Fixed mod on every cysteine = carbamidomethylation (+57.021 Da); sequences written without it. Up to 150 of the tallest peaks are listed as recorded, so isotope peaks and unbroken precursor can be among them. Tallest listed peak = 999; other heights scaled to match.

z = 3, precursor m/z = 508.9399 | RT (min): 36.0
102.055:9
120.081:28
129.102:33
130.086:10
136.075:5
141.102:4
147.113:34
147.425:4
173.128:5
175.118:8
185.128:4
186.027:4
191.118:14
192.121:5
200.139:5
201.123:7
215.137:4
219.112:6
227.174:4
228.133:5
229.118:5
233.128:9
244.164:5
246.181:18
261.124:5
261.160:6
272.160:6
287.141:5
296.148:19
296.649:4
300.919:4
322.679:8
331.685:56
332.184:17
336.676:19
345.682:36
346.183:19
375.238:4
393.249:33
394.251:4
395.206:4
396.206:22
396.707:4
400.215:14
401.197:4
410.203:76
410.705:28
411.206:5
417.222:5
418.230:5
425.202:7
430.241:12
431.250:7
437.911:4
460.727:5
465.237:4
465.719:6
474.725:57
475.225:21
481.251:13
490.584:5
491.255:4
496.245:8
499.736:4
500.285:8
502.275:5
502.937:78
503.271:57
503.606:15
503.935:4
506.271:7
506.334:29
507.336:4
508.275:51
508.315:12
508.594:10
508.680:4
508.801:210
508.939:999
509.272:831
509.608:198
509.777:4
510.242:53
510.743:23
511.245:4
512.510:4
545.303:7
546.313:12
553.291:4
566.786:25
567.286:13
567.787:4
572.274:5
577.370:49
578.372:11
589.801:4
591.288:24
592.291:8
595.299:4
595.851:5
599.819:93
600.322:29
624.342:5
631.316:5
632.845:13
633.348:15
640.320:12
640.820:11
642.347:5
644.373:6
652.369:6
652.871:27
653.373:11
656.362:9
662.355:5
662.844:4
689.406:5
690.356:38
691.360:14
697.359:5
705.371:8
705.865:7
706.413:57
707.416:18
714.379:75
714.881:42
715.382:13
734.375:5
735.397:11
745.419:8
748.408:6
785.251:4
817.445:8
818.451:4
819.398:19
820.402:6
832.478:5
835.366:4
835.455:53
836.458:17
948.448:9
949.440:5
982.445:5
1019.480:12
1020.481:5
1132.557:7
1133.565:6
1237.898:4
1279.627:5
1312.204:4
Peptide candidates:
#1 PYRSSVEEALFVK (confidence 0.99)
Monoisotopic mass: 1523.7984 Da
Mass error: -0.3 ppm
Matched intensity: 77%
Observed mass: 1523.798 Da
Stretches of unproven order: none
Marked peaks: y1 = 147.113 | y2 = 246.181 | y3 = 393.249 | y4 = 506.334 | y5 = 577.370 | y6 = 706.413 | y7 = 835.455 | y7++ = 418.230 | y11++ = 632.845 | y12++ = 714.379 | b2 = 261.124 | b3 = 417.222 | b5 = 591.288 | b5++ = 296.148 | b6 = 690.356 | b6++ = 345.682 | b7 = 819.398 | b7++ = 410.203 | b8 = 948.448 | b8++ = 474.725 | b9 = 1019.480 | b10 = 1132.557 | b10++ = 566.786 | b11 = 1279.627 | b11++ = 640.320 | y1-H2O = 129.102 | y1-NH3 = 130.086 | y3-H2O = 375.238 | y7-H2O = 817.445 | y9-H2O++ = 502.275 | y12-H2O++ = 705.371 | b5-H2O++ = 287.141 | b6-H2O++ = 336.676 | b7-H2O++ = 401.197 | b8-H2O++ = 465.719 | b11-H2O++ = 631.316 | a2 = 233.128 | precursor-H2O+++ = 502.937 | precursor+++ = 508.939 | int(AL) = 185.128 | int(VE-CO) = 201.123 | int(VE) = 229.118 | int(LF) = 261.160 | int(RSSV) = 430.241 | imm. E = 102.055 | imm. F = 120.081 | imm. Y = 136.075 | b5++ M+1 = 296.649 | b6++ M+1 = 346.183 | y3 M+1 = 394.251 | b7++ M+1 = 410.705 | b7++ M+2 = 411.206 | b8++ M+1 = 475.225 | precursor-H2O+++ M+1 = 503.271 | precursor-H2O+++ M+2 = 503.606 | y4 M+1 = 507.336 | precursor+++ M+1 = 509.272 | precursor+++ M+2 = 509.608 | b10++ M+1 = 567.286 | b10++ M+2 = 567.787 | y5 M+1 = 578.372 | b5 M+1 = 592.291 | y11++ M+1 = 633.348 | b11++ M+1 = 640.820 | b6 M+1 = 691.360 | y6 M+1 = 707.416 | y12++ M+1 = 714.881 | y12++ M+2 = 715.382 | y7-H2O M+1 = 818.451 | b7 M+1 = 820.402 | y7 M+1 = 836.458 | b9 M+1 = 1020.481 | b10 M+1 = 1133.565

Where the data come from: Conditions of this sample: run type: standard. Which fragmentation method? HCD. Sample: chemically synthesised peptides.